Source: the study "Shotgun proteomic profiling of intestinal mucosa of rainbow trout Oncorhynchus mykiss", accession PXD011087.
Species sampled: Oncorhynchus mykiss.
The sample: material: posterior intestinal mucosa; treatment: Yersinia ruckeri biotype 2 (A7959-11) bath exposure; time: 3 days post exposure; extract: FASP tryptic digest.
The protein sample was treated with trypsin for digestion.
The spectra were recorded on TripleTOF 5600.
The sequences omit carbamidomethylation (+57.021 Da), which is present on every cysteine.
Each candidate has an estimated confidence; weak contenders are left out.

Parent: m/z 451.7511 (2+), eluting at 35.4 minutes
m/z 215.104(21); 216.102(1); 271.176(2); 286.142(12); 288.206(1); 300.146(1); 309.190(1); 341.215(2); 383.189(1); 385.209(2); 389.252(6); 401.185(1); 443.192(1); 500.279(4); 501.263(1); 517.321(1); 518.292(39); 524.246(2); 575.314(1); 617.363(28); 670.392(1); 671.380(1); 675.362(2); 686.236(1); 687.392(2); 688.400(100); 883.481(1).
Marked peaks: y2 at 288.206; y3 at 389.252; y4 at 518.292; y5 at 617.363; y6 at 688.400; b2 at 215.104; b3 at 286.142; b4 at 385.209; y2-NH3 at 271.176; y4-H2O at 500.279; y4-NH3 at 501.263; y6-H2O at 670.392; y6-NH3 at 671.380
Best match: DVAVETLR
Confidence in the match: firm, 99%
Calculated mass: 901.4869 Da
Mass error: +0.8 ppm
Intensity explained: 92%
Bonds covered: 5 of 7
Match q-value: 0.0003
Observed mass: 901.488 Da